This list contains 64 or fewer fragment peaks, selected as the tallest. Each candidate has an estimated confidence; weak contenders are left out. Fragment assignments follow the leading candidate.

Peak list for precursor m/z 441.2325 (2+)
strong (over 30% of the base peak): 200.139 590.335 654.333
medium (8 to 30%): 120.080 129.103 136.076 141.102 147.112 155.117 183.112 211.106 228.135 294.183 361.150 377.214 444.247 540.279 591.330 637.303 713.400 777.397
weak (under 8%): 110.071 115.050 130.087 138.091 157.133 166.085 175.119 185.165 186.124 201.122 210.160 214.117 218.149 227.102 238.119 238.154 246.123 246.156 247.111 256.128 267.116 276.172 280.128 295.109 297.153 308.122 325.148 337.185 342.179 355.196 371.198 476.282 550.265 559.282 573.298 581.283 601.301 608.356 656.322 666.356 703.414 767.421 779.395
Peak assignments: 147.112 y1 +K; 294.183 y2 +F; 540.279 y4 +VM(+15.99); 654.333 y5 +N; 767.421 y6 +L; 228.135 b2 +NL; 342.179 b3 +N; 129.103 y1-H2O; 130.087 y1-NH3; 276.172 y2-H2O; 590.335 y5-CH4SO; 637.303 y5-NH3; 703.414 y6-CH4SO; 211.106 b2-NH3; 325.148 b3-NH3; 200.139 a2; 247.111 int(VM(+15.99)); 120.080 immonium F
Possible peptides: {"NLNVM(+15.99)FK": "99%"}
Calculated monoisotopic mass: 880.4477 Da
Precursor mass error: +3.1 ppm
Explained intensity: 53%
Neutral mass: 880.450 Da
Stretches of unproven order: V4-M5

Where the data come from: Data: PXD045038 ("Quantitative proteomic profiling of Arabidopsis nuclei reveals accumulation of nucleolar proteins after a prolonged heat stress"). Sample species: Arabidopsis thaliana. The study asks how heat stress changes the nuclear proteome of Arabidopsis seedlings. Nuclei were isolated from 15-day-old Col-0 seedlings at 22 °C, after 37 °C for 4 h or 24 h, and after 24 h recovery at 22 °C, with three biological replicates each, and analysed by label-free quantification. Experimental condition: strain: Col-0; material: seedling nuclei; time: 15-day-old seedlings; medium: MS medium with 1% sucrose; extract: nuclear protein extract. For digestion, trypsin was used. Which instrument? Q Exactive Plus.